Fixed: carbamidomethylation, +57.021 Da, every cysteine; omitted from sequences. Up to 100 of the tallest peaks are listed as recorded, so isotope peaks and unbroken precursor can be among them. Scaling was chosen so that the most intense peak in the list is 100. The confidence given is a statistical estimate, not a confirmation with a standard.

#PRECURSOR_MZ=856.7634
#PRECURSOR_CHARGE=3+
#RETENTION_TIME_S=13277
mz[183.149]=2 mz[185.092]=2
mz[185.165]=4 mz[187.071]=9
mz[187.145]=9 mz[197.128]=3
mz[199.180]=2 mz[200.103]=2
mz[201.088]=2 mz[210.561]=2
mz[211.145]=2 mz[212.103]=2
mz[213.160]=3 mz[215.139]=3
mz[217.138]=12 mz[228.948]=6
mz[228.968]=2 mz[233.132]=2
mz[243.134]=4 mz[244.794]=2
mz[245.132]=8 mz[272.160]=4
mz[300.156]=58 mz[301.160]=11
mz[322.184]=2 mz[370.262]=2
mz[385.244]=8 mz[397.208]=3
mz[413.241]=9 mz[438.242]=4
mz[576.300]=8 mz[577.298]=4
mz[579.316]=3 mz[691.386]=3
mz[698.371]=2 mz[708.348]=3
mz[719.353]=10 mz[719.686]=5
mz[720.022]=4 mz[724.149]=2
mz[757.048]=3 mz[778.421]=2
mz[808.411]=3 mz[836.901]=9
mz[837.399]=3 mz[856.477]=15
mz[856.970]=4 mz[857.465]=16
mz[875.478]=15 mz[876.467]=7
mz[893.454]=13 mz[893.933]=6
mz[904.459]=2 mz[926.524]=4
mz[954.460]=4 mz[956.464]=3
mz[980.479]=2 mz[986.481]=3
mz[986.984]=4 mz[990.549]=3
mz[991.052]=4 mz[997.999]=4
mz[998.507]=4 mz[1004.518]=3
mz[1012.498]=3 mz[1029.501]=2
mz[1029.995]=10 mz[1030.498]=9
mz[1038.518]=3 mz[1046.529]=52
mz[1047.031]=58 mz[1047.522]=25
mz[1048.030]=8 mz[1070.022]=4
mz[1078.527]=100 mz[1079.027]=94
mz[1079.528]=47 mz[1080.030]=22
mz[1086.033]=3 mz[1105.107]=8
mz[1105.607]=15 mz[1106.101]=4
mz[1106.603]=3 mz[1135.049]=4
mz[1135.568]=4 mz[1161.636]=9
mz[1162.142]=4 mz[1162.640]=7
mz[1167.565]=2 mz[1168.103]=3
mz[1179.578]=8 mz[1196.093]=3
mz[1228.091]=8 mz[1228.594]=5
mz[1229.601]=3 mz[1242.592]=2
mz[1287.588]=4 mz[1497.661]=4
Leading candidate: LGELPSWIM[+15.9949]MRDFTPSGIAGAFR (tentative); alternatively LGELPSWIMM[+15.9949]RDFTPSGIAGAFR (tentative)
Positional isomers that this scan does not fully resolve.
Source protein: ATP synthase F(0) complex subunit f, mitochondrial (Atp5mf, P56135)
Residues: 17-39
Species: Mus musculus
Measured neutral mass: 2567.268 Da
Ions assigned for the first candidate:
183.149	internal LP-CO
185.092	internal PS
187.071	internal GE
200.103	internal AGA
211.145	internal LP
215.139	internal EL-CO
243.134	internal EL
272.160	a3
300.156	b3
301.160	b3 M+1
322.184	y2
385.244	a4
397.208	internal GELP
413.241	b4
438.242	y9^2
579.316	b6-H2O
691.386	y7
757.048	y20^3
778.421	y8
836.901	y15^2
837.399	y15^2 M+1
875.478	y9
893.454	y16^2
986.481	y17^2
986.984	y17^2 M+1
997.999	y18-CH4SO^2
998.507	y18-CH4SO^2 M+1
1029.995	y18^2
1030.498	y18^2 M+1
1046.529	y19-CH4SO^2
1047.031	y19-CH4SO^2 M+1
1070.022	y19-NH3^2
1078.527	y19^2
1079.027	y19^2 M+1
1079.528	y19^2 M+2
1080.030	y19^2 M+3
1135.049	y20^2
1196.093	y22-CH4SO^2
1228.091	y22^2
1228.594	y22^2 M+1

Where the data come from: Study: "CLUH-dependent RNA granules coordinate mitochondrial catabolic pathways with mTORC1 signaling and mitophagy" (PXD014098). Species of origin: Mus musculus. Conditions of this sample: material: primary hepatocytes; genotype: liver-specific Cluh knockout. The protease used was trypsin. The instrument in this experiment was Q Exactive; ions were fragmented by HCD.